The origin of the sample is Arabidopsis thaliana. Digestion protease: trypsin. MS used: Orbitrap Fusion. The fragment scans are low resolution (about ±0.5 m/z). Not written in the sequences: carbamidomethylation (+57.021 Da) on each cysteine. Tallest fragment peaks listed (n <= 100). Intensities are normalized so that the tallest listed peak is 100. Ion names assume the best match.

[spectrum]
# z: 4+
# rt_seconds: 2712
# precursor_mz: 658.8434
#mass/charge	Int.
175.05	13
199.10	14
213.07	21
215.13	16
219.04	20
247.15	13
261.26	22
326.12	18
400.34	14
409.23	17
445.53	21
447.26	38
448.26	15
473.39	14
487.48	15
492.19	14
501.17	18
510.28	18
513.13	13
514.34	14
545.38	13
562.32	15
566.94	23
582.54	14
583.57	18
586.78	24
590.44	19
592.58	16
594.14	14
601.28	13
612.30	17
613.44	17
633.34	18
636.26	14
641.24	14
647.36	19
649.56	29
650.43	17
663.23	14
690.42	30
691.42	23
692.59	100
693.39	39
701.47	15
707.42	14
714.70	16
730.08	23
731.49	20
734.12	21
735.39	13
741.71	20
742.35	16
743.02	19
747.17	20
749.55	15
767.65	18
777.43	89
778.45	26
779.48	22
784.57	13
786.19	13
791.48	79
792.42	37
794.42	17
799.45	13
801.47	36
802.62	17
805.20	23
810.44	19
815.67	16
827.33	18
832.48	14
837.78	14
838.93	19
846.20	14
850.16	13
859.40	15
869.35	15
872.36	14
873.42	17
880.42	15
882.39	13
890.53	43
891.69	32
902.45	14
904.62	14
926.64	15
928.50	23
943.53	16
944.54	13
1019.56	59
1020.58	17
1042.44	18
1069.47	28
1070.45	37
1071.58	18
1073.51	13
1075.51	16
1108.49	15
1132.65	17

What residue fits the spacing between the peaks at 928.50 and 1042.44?
The residue mass of asparagine (N) is 114.04, which matches the gap of 113.94.

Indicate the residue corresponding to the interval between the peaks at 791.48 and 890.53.
The observed gap, 99.05, agrees with the residue mass of valine (V), 99.07.

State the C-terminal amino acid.
R, that is, arginine.

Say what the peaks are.
175.05 (y1 +R) | 590.44 (y5) | 647.36 (y6 +G) | 791.48 (y8 +GS) | 890.53 (y9 +V) | 1019.56 (y10 +E) | 1132.65 (y11 +I) | 928.50 (b9) | 1042.44 (b10 +N) | 792.42 (y8 isotope) | 1020.58 (y10 isotope)

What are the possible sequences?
{"VSQFGHGQSNPTFLIEVGSGSSLKR": "99%"}

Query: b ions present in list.
b9 and b10.

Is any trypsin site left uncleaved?
Missed cleavage count: 1; located after K24.

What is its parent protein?
Probable acyl-CoA dehydrogenase IBR3 (IBR3, Q8RWZ3), residues 43 to 67; number of other genes with the same peptide: 2.

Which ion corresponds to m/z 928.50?
At m/z 928.50 the ion is b9, which denotes the first 9 residues (VSQFGHGQS), charge 1+.